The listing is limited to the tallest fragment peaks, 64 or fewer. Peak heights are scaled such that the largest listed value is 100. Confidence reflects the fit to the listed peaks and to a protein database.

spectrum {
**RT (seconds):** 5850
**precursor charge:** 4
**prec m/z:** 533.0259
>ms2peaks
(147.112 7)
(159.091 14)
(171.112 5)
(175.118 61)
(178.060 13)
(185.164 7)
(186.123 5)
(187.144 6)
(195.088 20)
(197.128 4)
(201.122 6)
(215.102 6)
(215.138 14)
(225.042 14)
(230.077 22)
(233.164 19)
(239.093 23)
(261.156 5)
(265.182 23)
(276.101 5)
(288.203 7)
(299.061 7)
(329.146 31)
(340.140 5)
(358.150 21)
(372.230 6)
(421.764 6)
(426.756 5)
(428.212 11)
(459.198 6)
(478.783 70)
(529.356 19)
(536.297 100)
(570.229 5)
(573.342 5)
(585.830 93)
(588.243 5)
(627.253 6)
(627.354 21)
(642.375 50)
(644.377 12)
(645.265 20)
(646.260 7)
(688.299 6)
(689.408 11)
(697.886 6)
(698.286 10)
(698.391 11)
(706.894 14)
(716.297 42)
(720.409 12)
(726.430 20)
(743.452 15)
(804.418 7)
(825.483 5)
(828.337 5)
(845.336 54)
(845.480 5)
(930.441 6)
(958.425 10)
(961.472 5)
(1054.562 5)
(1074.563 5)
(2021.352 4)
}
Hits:
1) GHYTEGAELVESVLDVVRR (prob. 0.80)
2) GHYTEGAELVESLVDVVRR (prob. 0.10)
Neutral mass: 2128.074 Da
Fragment ions, taking the likeliest candidate:
175.12: y1
529.36: y4
265.18: y4++
644.38: y5
195.09: b2
358.15: b3
459.20: b4
588.24: b5
645.27: b6
716.30: b7
845.34: b8
958.43: b9
627.35: y5-NH3
698.39: y12-H2O++
340.14: b3-H2O
570.23: b5-H2O
627.25: b6-H2O
698.29: b7-H2O
688.30: a7

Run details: Organism of origin: Mytilus edulis. Digestive gland mitochondria; Pro-Q Diamond phosphoprotein enrichment; short SDS-PAGE, in-gel reduction, alkylation, trypsin digestion, StageTip cleanup; nano-LC reversed phase ESI-MS/MS on Q Exactive Plus, label-free. Sample conditions: material: digestive gland mitochondria; extract: phosphoprotein enrichment; treatment: normoxic control. Proteolysis: trypsin.